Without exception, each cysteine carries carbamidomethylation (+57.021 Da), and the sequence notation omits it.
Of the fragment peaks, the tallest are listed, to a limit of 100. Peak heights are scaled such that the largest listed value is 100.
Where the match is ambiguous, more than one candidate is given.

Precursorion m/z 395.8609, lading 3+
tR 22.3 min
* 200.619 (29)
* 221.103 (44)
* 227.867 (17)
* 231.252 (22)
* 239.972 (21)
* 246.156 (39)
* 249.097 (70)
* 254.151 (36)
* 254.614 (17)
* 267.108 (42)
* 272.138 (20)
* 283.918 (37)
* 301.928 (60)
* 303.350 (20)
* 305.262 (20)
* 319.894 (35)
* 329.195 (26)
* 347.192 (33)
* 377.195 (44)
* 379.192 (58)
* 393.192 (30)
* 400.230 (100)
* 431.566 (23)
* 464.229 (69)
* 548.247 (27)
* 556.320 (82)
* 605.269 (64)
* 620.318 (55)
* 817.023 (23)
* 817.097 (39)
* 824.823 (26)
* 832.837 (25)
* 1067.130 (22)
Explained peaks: 246.156 [y2 +AR], 393.192 [y3 +M(ox)], 464.229 [y4 +A], 620.318 [y6 +GV], 379.192 [y7 2+ +H], 329.195 [y3-CH4SO], 400.230 [y4-CH4SO], 556.320 [y6-CH4SO], 347.192 [y7-CH4SO 2+], 548.247 [b5-H2O], 605.269 [b6-H2O]
Shortlist:
1. EGIEHGVAM(ox)AR	very strong, 99%
Elemental formula: C48H80N16O17S; Monoisotopic mass: 1184.5608 Da; Explained intensity: 46%; Cleavages seen: 5 of 10; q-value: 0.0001; Species: Chaetomium thermophilum

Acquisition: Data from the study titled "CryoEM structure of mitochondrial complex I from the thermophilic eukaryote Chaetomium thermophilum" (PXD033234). The origin of the sample is Thermochaetoides thermophila. Conditions of this sample: material: purified mitochondrial complex I. Protein digestion was performed with trypsin. For these measurements the instrument was Orbitrap Fusion Lumos and fragmentation was done by HCD.